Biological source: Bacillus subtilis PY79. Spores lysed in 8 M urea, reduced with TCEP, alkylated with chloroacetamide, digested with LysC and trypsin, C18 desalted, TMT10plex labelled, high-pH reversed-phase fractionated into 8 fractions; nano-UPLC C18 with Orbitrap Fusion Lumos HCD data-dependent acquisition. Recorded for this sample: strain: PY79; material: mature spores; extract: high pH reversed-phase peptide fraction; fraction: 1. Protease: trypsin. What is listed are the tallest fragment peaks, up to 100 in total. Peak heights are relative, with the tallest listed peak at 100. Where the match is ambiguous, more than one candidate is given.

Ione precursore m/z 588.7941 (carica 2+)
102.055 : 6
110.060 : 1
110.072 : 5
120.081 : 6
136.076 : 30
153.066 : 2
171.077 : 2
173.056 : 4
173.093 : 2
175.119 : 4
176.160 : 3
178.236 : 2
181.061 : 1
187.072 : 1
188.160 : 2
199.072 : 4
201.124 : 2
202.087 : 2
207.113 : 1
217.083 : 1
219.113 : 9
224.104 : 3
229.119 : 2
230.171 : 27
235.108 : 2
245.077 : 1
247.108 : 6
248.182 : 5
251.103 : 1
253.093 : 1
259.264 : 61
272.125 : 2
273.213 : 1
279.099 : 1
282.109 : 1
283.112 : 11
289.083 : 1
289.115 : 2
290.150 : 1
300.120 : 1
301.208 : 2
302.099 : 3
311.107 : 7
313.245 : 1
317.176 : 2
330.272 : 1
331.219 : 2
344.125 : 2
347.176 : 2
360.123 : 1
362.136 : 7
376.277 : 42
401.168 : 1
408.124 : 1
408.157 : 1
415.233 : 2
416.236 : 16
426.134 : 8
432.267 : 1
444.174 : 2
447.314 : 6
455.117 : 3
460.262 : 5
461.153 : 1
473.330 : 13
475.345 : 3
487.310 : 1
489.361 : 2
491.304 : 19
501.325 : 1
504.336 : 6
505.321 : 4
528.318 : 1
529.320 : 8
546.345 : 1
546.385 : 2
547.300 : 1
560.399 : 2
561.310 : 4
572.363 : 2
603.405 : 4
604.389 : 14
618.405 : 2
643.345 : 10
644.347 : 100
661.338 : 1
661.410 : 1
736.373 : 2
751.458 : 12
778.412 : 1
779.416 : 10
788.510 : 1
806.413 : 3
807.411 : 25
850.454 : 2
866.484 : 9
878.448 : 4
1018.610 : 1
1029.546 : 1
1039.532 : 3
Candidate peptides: {"M[Oxidation]YDFLDK[TMT6plex]": "99%"}
PTMs: oxidation on M1 and a TMT 6/10/11-plex tag on K7; Calculated monoisotopic mass: 1175.5736 Da; Precursor error: +0.1 ppm; Matched intensity: 32%; Backbone bonds with an ion: 6 of 6; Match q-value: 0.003; From protein: Large ribosomal subunit protein uL5 (rplE, P12877); Protein's organism: Bacillus subtilis; Observed mass: 1175.574 Da; Residues the ladder does not order: none
Fragment matches:
376.277  y1
136.076  Imm-Y
230.171  cleaved tag
491.304  y2
604.389  y3
751.458  y4
283.112  a2
866.484  y5
426.134  b3
311.107  b2
362.136  b3-CH4SO
120.081  Imm-F
247.108  b2-CH4SO
1029.546  y6
408.124  b3-H2O